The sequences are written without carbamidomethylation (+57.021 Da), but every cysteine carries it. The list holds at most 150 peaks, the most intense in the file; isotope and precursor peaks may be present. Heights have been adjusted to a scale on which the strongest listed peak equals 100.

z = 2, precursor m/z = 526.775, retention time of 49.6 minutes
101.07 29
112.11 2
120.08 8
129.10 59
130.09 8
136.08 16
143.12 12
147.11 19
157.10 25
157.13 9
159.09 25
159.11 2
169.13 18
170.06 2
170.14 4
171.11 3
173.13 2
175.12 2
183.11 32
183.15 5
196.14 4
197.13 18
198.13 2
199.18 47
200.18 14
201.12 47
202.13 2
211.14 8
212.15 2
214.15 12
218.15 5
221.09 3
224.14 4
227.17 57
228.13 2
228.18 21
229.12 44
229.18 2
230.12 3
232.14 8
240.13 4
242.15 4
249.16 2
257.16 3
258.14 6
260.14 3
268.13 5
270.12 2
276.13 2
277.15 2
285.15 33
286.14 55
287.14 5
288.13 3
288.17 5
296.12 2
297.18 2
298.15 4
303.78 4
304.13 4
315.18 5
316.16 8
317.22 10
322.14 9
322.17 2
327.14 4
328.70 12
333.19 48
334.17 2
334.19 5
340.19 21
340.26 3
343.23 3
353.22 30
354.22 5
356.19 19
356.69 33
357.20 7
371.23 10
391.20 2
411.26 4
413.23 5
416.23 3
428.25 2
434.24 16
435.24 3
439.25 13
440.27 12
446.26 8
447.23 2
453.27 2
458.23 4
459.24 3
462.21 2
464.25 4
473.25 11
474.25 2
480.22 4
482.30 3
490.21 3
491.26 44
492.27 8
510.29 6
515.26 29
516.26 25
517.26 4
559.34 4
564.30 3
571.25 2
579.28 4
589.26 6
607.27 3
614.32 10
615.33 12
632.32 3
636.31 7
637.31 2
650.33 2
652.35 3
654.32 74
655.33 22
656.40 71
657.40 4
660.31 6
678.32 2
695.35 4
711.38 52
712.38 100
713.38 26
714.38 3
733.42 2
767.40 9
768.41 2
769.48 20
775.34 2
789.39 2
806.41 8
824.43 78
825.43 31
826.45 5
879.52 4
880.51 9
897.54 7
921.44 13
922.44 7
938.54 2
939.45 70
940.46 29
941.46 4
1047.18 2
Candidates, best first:
1. LDGLYGTWK (0.99)
Mods: none; Molecular formula: C50H73N11O14; Calculated mass: 1051.5338 Da; Bond coverage: 8 of 8; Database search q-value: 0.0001; Precursor neutral mass: 1051.535 Da; Order taken from the database: none
Ion assignments: 147.11 y1, 333.19 y2, 434.24 y3, 491.26 y4, 654.32 y5, 767.40 y6, 824.43 y7, 939.45 y8, 229.12 b2, 286.14 b3, 129.10 y1-H2O, 130.09 y1-NH3, 315.18 y2-H2O, 316.16 y2-NH3, 416.23 y3-H2O, 473.25 y4-H2O, 636.31 y5-H2O, 806.41 y7-H2O, 921.44 y8-H2O, 268.13 b3-H2O, 201.12 a2, 258.14 a3, 304.13 YGT-H2O internal, 322.14 YGT internal, 334.17 GLY internal, 391.20 GLYG internal, 136.08 Imm-Y, 159.09 Imm-W, 202.13 a2 iso1, 230.12 b2 iso1, 287.14 b3 iso1, 334.19 y2 iso1, 435.24 y3 iso1, 492.27 y4 iso1, 637.31 y5-H2O iso1, 655.33 y5 iso1, 768.41 y6 iso1, 825.43 y7 iso1, 940.46 y8 iso1, 941.46 y8 iso2

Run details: This one is from Actinia fragacea. Sample conditions: material: nematocysts; extract: SDT buffer protein extract, trypsin digest. Proteolytic enzyme: trypsin. The peptides were measured on Q Exactive HF.